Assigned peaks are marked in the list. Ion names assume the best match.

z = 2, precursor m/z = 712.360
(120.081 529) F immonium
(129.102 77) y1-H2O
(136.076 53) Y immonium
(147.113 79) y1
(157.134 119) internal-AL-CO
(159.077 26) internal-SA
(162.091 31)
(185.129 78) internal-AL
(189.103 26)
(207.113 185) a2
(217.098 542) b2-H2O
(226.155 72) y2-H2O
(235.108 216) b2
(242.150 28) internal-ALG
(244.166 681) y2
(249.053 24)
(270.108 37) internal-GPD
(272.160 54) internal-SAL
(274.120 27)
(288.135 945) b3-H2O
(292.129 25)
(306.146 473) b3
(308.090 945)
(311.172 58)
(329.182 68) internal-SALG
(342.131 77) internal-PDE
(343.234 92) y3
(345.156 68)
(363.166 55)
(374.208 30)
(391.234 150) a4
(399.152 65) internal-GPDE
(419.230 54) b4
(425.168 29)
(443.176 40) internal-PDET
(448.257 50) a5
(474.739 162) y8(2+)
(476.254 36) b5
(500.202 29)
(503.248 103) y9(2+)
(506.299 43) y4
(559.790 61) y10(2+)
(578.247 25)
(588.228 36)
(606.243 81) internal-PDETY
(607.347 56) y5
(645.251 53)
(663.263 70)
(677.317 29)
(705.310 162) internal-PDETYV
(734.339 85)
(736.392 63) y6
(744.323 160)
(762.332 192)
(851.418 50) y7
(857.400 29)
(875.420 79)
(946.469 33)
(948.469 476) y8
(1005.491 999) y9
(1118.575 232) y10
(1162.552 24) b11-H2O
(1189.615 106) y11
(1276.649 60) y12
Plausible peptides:
  FSALGPDETYVPK (prob. 99%)
PTMs: none
Elemental formula: C66H98N14O21
Share of listed intensity explained: 78%
Cleavages seen: 12 of 12
From protein: Albumin (ALB, P49065)
Protein's organism: Oryctolagus cuniculus
Precursor neutral mass: 1422.705 Da

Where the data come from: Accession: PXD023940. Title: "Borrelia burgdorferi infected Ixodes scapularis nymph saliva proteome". Experimental condition: organism: Ixodes scapularis; material: saliva. Digest: trypsin. Acquisition instrument: Q Exactive.